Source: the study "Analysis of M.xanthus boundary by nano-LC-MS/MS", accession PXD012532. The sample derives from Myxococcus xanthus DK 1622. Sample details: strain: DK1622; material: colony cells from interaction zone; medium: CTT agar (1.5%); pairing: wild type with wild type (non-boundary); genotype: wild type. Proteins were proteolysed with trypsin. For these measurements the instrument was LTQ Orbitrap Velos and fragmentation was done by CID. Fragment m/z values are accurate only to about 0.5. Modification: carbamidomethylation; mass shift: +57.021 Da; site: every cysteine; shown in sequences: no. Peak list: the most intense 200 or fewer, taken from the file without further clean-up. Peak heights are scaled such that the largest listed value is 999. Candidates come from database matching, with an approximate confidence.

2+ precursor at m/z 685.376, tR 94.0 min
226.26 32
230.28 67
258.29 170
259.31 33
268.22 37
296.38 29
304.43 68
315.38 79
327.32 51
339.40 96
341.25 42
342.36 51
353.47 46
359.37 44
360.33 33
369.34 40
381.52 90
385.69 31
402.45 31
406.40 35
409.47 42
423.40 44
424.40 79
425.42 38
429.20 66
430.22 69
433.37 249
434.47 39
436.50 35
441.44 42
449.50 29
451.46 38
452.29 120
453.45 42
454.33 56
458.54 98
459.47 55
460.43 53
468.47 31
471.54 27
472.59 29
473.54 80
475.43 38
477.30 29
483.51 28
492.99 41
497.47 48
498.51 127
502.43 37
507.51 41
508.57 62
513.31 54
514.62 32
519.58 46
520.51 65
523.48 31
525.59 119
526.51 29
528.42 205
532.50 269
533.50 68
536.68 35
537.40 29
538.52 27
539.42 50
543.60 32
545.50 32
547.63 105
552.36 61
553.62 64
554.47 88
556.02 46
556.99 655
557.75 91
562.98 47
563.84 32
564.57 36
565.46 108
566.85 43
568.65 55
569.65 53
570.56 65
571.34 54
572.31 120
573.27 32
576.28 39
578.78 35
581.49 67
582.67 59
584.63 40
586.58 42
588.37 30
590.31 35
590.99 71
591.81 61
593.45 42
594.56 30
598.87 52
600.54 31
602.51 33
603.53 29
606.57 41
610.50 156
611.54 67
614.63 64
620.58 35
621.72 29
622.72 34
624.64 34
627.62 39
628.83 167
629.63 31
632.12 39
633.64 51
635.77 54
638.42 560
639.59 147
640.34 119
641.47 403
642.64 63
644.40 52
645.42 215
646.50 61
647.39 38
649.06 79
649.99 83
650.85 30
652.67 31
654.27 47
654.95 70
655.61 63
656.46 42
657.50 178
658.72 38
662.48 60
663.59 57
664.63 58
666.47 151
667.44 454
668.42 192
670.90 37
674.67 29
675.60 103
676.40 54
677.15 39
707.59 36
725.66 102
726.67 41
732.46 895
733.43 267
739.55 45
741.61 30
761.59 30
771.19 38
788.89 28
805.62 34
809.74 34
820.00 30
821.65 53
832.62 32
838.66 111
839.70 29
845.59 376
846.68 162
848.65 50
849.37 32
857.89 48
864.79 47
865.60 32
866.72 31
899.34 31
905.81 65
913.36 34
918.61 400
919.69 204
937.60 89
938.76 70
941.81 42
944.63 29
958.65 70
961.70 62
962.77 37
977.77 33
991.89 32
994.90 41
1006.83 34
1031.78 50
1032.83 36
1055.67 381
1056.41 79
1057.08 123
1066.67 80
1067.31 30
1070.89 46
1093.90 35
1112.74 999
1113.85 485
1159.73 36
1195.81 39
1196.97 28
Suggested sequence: AWGPILSLVEER (secure)
PTMs: none | Formula: C63H100N16O18 | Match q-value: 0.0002 | Source protein: ATP synthase subunit b (atpF, Q1DF98) | Residues: 38-49 | Order not fixed by the main ion series: none
Identified fragments:
* 258.29 = b2+
* 433.37 = y3+
* 434.47 = y3+ M+1
* 528.42 = y9++
* 532.50 = y4+
* 533.50 = y4+ M+1
* 556.99 = y10++
* 610.50 = a6+
* 638.42 = b6+
* 639.59 = b6+ M+1
* 645.42 = y5+
* 646.50 = y5+ M+1
* 649.99 = y11++
* 732.46 = y6+
* 733.43 = y6+ M+1
* 838.66 = b8+
* 839.70 = b8+ M+1
* 845.59 = y7+
* 846.68 = y7+ M+1
* 937.60 = b9+
* 958.65 = y8+
* 1055.67 = y9+
* 1066.67 = b10+
* 1112.74 = y10+
* 1113.85 = y10+ M+1
* 1195.81 = b11+
* 1196.97 = b11+ M+1